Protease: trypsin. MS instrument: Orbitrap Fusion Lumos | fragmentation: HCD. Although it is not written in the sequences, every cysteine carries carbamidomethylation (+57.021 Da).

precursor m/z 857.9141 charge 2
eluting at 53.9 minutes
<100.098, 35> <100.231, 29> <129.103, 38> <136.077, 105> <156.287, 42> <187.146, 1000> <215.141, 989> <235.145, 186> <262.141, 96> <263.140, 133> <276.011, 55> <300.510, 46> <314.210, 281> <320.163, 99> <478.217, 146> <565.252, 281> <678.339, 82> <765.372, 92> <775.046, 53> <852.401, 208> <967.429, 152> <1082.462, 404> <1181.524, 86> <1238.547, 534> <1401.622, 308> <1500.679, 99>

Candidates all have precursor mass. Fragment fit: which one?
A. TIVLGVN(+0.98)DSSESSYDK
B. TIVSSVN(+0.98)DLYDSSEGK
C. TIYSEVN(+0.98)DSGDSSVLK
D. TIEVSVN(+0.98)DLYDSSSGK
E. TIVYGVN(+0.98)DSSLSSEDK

Selected: E, TIVYGVN(+0.98)DSSLSSEDK. b and y ions matched: 5 for A, 4 for B, 2 for C, 2 for D and 14 for E.

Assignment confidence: 0.99
Explained peaks:
y1-H2O+ 129.103
immonium Y 136.077
a2+ 187.146
b2+ 215.141
int(VY-CO) 235.145
y2+ 262.141
int(VY) 263.140
b3+ 314.210
int(VYG) 320.163
y4+ 478.217
y5+ 565.252
y6+ 678.339
y7+ 765.372
y8+ 852.401
y9+ 967.429
y10+ 1082.462
y11+ 1181.524
y12+ 1238.547
y13+ 1401.622
y14+ 1500.679